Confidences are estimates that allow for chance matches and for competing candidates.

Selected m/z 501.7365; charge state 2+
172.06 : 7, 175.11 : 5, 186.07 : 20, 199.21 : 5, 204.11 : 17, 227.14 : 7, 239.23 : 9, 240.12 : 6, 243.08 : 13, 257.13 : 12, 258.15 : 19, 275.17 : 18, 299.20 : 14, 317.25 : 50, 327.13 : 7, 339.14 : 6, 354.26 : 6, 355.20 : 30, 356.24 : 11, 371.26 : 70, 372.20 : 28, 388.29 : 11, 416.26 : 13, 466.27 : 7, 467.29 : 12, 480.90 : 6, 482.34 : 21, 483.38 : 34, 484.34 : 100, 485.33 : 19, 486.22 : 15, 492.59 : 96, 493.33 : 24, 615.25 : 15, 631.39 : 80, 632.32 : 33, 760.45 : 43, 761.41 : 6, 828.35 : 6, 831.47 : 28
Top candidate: GNAEMEPVR (firm)
Modified residues: none; Error: -1.6 ppm; Explained intensity: 48%; Cleavages seen: 5 of 8; Protein: Uncharacterized protein, UPF0371 family (SAMN02745229_00002, A0A1M5PIV7); Position in protein: 318-326; Species: Butyrivibrio fibrisolvens
Fragment ions: {"y1": 175.11, "y3": 371.26, "y5": 631.39, "y6": 760.45, "y7": 831.47, "y7²⁺": 416.26, "b2": 172.06, "b3": 243.08, "b8": 828.35, "y2-NH3": 257.13, "y4-H2O": 482.34, "b4-NH3": 355.20, "b6-NH3": 615.25, "precursor-H2O²⁺": 492.59, "y6+i": 761.41}

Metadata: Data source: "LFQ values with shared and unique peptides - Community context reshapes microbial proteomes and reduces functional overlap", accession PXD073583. Sample details: medium: YCFA medium. For digestion, trypsin was used. The experiment used CID for fragmentation. Low-resolution MS/MS; allow 0.5 m/z on fragment masses.